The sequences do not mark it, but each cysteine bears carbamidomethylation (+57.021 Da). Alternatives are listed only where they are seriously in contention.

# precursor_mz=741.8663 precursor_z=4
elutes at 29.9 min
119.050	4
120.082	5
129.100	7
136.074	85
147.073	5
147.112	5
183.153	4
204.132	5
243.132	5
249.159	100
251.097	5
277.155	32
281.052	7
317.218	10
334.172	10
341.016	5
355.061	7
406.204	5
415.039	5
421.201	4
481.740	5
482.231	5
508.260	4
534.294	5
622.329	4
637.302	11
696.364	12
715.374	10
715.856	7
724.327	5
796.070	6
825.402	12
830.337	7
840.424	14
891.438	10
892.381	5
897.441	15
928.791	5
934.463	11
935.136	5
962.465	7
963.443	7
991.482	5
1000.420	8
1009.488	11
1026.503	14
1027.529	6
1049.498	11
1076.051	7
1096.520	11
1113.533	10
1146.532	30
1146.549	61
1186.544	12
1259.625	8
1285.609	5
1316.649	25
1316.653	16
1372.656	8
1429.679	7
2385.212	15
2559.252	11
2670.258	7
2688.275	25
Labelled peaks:
ion	m/z
y1	147.112
y2	204.132
y3	317.218
y6	696.364
y7	825.402
y8	962.465
y8++	481.740
y9	1049.498
y10	1146.549
y11	1259.625
y12	1316.649
y13++	715.374
y15++	840.424
y18++	1026.503
y19++	1076.051
y21	2385.212
y23	2559.252
y24	2688.275
y25+++	934.463
b2	277.155
b3	406.204
b10	1186.544
b11	1285.609
b12	1372.656
y24-H2O	2670.258
a2	249.159
int. LE	243.132
Y immonium	136.074
Candidates, best first:
- YLESSPHVSWVSYLGLPSHESYELGK (prob. 0.99)
Mods: none; Molecular formula: C137H198N32O42; Theoretical neutral mass: 2963.4341 Da; Explained intensity: 66%; Cleavages seen: 20 of 25; Measured neutral mass: 2963.436 Da; Residues whose order the peaks leave open: P6-H7, S9-W10, S21-E23

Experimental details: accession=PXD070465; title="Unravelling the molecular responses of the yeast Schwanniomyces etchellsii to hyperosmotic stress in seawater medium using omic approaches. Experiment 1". Proteins were digested with trypsin. Recorded on TripleTOF 6600+.